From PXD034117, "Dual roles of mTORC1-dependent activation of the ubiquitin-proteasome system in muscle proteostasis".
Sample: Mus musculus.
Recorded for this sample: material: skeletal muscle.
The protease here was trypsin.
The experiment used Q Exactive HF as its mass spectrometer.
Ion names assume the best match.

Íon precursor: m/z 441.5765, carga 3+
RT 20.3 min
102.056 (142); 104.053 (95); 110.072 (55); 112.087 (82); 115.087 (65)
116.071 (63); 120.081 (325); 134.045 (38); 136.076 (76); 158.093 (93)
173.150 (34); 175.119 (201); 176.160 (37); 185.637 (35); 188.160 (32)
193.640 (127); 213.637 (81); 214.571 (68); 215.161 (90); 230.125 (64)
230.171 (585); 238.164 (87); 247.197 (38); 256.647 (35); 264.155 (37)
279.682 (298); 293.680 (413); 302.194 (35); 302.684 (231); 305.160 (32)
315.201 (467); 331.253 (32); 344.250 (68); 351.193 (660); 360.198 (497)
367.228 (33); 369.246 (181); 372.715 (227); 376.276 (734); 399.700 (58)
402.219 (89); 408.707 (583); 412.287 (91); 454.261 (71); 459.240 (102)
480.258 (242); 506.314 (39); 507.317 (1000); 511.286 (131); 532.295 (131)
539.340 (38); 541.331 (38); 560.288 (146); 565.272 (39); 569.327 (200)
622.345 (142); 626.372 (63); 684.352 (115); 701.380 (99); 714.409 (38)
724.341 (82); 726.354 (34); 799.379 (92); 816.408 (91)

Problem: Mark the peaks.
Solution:
mz,ion
376.276,y1 +K[+229.1629]
507.317,y2 +M
622.345,y3 +D
193.640,b1^2 +[+229.1629]-R
293.680,b3^2 +AE
701.380,b4 +D
351.193,b4^2
816.408,b5 +D
408.707,b5^2
569.327,b3-NH3
684.352,b4-NH3
799.379,b5-NH3
399.700,b5-H2O^2
102.056,Imm-E
104.053,Imm-M
112.087,Imm-R-NH3
230.171,tag ion

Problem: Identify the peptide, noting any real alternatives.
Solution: [+229.1629]-RAEDDMK[+229.1629]
Confidence in the match: 99%
Other candidates: none close

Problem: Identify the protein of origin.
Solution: Troponin T, fast skeletal muscle (Tnnt3, Q9QZ47), residues 150 to 156.

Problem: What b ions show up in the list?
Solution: b1, b3, b4 and b5.

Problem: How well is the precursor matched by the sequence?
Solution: The deviation from the calculated m/z of 441.5761 is +0.8 ppm.